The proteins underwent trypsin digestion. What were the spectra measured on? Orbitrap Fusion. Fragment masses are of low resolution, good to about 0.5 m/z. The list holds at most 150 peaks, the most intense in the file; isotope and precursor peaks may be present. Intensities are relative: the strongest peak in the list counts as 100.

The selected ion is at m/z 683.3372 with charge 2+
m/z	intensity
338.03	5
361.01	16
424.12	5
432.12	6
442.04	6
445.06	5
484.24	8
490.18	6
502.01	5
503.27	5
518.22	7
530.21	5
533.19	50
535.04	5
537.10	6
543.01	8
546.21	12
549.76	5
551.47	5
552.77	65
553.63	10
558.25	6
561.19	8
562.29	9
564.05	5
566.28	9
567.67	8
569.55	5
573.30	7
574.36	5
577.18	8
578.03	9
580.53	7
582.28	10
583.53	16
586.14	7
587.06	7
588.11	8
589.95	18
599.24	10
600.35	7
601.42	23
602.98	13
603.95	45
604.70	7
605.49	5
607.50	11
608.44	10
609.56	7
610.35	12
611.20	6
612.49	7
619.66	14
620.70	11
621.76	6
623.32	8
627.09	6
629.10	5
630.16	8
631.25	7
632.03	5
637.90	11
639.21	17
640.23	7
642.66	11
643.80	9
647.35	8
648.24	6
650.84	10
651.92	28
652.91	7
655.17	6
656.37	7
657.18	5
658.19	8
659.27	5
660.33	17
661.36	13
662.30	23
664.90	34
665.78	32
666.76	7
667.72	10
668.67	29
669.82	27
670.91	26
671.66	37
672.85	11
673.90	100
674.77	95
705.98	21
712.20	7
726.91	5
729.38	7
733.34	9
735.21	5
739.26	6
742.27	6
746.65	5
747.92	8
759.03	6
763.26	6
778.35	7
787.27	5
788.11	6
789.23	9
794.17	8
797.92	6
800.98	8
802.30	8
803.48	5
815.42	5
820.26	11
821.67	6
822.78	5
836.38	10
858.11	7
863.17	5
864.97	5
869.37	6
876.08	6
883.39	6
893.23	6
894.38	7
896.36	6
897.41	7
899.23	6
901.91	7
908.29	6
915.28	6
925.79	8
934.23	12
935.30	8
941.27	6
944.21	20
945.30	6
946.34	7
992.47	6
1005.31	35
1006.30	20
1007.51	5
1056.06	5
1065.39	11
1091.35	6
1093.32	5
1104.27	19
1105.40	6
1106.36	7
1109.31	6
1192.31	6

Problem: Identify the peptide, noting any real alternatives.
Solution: {"M(+15.99)NVADIESTLTR": 0.98}

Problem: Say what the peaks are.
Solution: 673.90: precursor-18^2+, 552.77: y10^2+, 1005.31: y9, 1006.30: y9 isotope, 1104.27: y10, 361.01: b3, 934.23: y8, 789.23: b7, 577.18: y5, 935.30: y8 isotope, 1105.40: y10 isotope, 432.12: b4, 490.18: y4

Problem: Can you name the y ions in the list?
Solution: y4, y5, y8, y9 and y10.

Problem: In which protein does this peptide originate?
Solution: J domain-containing protein (KP509_33G054800, A0A8T2QPT0), residues 267 to 278.

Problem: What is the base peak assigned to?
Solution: Peak m/z 673.90 -> precursor-18^2+: the whole peptide after loss of water.